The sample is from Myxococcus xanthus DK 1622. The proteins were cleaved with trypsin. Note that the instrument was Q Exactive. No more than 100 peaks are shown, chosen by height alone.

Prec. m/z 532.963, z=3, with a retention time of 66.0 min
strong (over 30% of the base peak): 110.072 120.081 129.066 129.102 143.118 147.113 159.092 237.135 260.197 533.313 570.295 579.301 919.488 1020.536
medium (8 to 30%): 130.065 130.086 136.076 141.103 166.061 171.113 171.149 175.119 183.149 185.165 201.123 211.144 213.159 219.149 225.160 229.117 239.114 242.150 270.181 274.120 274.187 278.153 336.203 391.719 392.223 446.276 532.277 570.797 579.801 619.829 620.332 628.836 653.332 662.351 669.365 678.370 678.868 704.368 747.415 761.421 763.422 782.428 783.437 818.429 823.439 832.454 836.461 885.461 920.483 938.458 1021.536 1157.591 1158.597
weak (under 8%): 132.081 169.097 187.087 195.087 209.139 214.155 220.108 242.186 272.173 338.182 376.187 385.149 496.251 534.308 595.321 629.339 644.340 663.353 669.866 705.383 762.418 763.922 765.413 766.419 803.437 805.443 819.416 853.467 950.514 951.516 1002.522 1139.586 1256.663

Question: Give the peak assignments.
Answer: 147.113 (y1), 260.197 (y2), 446.276 (y3), 662.351 (y5), 761.421 (y6), 832.454 (y7), 919.488 (y8), 1020.536 (y9), 1157.591 (y10), 579.301 (y10++), 1256.663 (y11), 628.836 (y11++), 678.370 (y12++), 763.422 (y14++), 129.066 (b2), 242.150 (b3), 836.461 (b9), 129.102 (y1-H2O), 130.086 (y1-NH3), 242.186 (y2-H2O), 644.340 (y5-H2O), 1002.522 (y9-H2O), 1139.586 (y10-H2O), 570.295 (y10-H2O++), 619.829 (y11-H2O++), 669.365 (y12-H2O++), 747.415 (b8-H2O), 214.155 (a3), 143.118 (internal GI-CO), 171.113 (internal GI), 185.165 (internal IV-CO), 201.123 (internal VE-CO), 209.139 (internal VH-CO), 213.159 (internal IV), 229.117 (internal VE), 237.135 (internal VH), 239.114 (internal HT), 270.181 (internal GIV), 274.120 (internal SW), 336.203 (internal VVH), 338.182 (internal VHT), 110.072 (imm(H)), 159.092 (imm(W)), 570.797 (y10-H2O++ M+1), 579.801 (y10++ M+1), 620.332 (y11-H2O++ M+1), 629.339 (y11++ M+1), 663.353 (y5 M+1), 669.866 (y12-H2O++ M+1), 678.868 (y12++ M+1), 762.418 (y6 M+1), 763.922 (y14++ M+1), 1021.536 (y9 M+1), 1158.597 (y10 M+1)

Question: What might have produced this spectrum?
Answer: {"AGIVVHTSAVESWLK": "99%"}

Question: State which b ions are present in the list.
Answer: b2, b3 and b9.

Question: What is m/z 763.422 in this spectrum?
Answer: The m/z 763.422 peak is y14++, meaning the last 14 residues (GIVVHTSAVESWLK), charge 2+.

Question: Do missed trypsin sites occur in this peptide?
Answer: No missed cleavages.